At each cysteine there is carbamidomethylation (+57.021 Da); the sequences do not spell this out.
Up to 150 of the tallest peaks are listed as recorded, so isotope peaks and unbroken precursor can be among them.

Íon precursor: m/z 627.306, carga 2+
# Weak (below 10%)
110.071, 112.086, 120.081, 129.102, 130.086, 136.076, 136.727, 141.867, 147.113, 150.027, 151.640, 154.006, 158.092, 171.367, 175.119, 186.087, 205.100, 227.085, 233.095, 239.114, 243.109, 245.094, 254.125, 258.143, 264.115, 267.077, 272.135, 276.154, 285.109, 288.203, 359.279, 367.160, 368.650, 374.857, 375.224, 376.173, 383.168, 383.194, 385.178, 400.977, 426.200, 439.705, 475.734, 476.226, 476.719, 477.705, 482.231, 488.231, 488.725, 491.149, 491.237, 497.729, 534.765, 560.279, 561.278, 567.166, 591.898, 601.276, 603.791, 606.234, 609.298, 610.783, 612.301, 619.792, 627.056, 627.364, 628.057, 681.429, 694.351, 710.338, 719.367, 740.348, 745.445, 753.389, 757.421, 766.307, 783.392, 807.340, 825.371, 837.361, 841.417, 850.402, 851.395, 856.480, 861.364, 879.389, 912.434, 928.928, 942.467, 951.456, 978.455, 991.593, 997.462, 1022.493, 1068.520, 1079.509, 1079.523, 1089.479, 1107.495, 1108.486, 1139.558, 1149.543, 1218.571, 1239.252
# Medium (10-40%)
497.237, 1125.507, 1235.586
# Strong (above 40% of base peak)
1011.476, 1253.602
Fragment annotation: 129.10 = y1-H2O, 130.09 = y1-NH3, 147.11 = y1, 158.09 = a2, 186.09 = b2, 243.11 = b3, 258.14 = y2-H2O, 276.15 = y2, 375.22 = y3, 491.15 = b5-H2O, 534.77 = y10²⁺, 561.28 = y11-H2O²⁺, 745.45 = y7, 766.31 = b8, 851.40 = a9, 861.36 = b9-H2O, 879.39 = b9, 912.43 = y8, 978.46 = b10, 1068.52 = y10, 1079.51 = a11, 1089.48 = b11-H2O, 1107.50 = b11, 1139.56 = y11, 1253.60 = prec
Call: NAGVEGSLIVEK + a calcium ion in place of two protons (+37.947 Da) (site open) 0.25
Precursor neutral mass: 1252.597 Da

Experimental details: The sample material stems from Homo sapiens. Recorded for this sample: strain: Jurkat T cells with Raji B cells; material: cell lysate; extract: Strep-Tactin affinity purification of PD-1 complexes. Protease for the digest: trypsin. What were the spectra measured on? Orbitrap Fusion Lumos. Note that fragments of known charge are reported as if singly charged.